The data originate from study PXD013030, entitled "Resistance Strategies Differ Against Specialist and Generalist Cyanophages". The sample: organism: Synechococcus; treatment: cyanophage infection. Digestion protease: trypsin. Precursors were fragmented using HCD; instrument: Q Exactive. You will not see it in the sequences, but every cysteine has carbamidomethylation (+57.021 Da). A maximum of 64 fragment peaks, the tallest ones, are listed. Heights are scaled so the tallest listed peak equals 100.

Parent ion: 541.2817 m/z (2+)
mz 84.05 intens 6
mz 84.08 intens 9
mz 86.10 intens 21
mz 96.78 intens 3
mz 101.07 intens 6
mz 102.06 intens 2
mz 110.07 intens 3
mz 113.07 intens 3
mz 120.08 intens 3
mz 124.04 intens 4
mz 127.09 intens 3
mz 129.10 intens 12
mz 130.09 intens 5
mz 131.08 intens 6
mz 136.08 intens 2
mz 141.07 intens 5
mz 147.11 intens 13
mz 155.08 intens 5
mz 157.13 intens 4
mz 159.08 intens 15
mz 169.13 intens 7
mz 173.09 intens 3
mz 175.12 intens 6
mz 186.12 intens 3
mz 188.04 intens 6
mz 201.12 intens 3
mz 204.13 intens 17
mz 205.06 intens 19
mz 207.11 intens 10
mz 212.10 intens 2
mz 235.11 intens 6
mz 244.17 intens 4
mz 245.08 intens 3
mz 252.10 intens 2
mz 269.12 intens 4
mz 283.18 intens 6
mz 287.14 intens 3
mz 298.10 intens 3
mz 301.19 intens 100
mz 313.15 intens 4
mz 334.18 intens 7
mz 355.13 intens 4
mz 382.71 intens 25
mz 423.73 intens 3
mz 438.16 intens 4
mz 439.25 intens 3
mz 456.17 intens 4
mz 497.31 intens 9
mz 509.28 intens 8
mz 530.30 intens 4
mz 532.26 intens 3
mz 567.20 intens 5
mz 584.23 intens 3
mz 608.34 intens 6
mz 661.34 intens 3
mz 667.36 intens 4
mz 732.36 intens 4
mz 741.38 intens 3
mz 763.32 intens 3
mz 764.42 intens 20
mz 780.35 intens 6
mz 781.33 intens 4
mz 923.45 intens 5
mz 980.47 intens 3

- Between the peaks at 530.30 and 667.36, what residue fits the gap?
  The observed gap, 137.06, agrees with the residue mass of histidine (H), 137.06.

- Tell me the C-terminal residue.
  Arginine, R.

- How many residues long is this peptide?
  Residues: 10.

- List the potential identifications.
  GM[Oxidation]LPHNALGR
Match probability: 0.99

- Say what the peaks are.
  y7^2: 382.71
imm. L/I: 86.10
y7: 764.42
b2: 205.06
parent-CH4SO^2: 509.28
y6^2: 334.18
y1: 175.12
b2-CH4SO: 141.07
y5: 530.30
y6: 667.36
y8^2: 439.25
imm. H: 110.07

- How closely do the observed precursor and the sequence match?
  By calculation the m/z is 541.2822, which means an error of -0.9 ppm.

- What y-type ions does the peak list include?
  y1, y5, y6, y7 and y8.